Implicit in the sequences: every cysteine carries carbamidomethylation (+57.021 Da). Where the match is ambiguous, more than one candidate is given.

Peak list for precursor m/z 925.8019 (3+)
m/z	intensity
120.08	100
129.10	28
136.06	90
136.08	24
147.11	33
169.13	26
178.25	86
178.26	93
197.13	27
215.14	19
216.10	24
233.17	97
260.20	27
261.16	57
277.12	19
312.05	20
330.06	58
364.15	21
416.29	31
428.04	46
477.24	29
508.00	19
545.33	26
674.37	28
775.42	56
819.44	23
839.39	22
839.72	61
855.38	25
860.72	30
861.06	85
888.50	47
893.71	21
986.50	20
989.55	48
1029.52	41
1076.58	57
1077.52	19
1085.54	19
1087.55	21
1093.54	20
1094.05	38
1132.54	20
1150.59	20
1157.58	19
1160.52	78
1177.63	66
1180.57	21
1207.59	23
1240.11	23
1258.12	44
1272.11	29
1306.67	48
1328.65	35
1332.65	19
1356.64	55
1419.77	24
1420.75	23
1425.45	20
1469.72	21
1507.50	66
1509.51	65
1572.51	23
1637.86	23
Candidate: IFTDLQSEGFPVIETSTLTEEGVIK + a sodium ion in place of a proton (+21.982 Da) (site open)
Estimated confidence: 90%
Neutral mass: 2774.384 Da
Peak labels:
imm. F: 120.08
y1-H2O: 129.10
y1: 147.11
internal PV-CO: 169.13
internal PV: 197.13
internal TL: 215.14
internal QS: 216.10
a2: 233.17
y2: 260.20
b2: 261.16
internal FTD: 364.15
y4: 416.29
b4: 477.24
y5: 545.33
y6: 674.37
y7: 775.42
y8: 888.50
y9: 989.55
y19²⁺: 1029.52
y10: 1076.58
y20²⁺: 1093.54
y20²⁺+i: 1094.05
a10: 1132.54
b10: 1160.52
y11: 1177.63
y23²⁺: 1258.12
y12: 1306.67
a12: 1328.65
b12: 1356.64
y13: 1419.77
b13: 1469.72

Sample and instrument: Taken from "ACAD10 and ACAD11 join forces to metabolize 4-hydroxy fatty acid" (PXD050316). Source species: Homo sapiens. Sample conditions: material: cell lysate affinity pull-down; extract: anti-HA pull-down. Digestion was done with trypsin. MS/MS on Orbitrap Fusion Lumos, fragmentation by HCD.